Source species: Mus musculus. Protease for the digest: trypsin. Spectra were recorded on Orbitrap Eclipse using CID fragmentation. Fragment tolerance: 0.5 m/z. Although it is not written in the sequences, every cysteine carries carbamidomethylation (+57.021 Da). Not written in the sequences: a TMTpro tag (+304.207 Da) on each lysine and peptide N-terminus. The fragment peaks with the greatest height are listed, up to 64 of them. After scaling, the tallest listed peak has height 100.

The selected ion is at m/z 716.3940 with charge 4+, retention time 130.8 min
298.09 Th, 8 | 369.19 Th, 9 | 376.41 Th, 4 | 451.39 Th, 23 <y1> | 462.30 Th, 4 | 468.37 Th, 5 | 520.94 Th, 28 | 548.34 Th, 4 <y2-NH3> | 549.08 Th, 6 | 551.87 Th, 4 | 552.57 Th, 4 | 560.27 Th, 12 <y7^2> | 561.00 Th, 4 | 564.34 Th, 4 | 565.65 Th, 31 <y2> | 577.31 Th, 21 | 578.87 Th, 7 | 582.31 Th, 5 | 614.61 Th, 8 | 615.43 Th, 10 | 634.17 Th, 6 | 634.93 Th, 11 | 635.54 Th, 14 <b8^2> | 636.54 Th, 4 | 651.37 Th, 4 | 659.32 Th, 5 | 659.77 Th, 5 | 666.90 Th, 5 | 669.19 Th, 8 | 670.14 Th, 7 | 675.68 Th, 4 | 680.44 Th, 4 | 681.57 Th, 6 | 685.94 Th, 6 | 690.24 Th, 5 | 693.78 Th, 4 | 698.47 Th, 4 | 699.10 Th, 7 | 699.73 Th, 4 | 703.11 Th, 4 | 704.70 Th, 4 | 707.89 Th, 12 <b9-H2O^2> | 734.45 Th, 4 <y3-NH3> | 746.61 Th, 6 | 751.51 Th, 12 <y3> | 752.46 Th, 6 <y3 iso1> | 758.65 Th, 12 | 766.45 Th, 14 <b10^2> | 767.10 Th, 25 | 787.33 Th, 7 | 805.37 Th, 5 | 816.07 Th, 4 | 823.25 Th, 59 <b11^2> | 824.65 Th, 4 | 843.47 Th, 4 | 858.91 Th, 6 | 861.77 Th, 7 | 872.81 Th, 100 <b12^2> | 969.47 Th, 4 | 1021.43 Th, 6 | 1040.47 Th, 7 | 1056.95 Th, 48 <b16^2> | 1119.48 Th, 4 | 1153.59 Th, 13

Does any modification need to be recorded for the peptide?
None.

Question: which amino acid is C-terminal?
That is lysine (K).

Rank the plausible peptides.
EHLIDELDYVLVPAEAWNK (99%)

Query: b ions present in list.
b8, b10, b11, b12 and b16.

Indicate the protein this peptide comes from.
Ubiquitin carboxyl-terminal hydrolase 4 (Usp4, P35123), residues 85 to 103.

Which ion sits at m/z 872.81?
m/z 872.81 represents b12^2, namely the first 12 residues (EHLIDELDYVLV), charge 2+.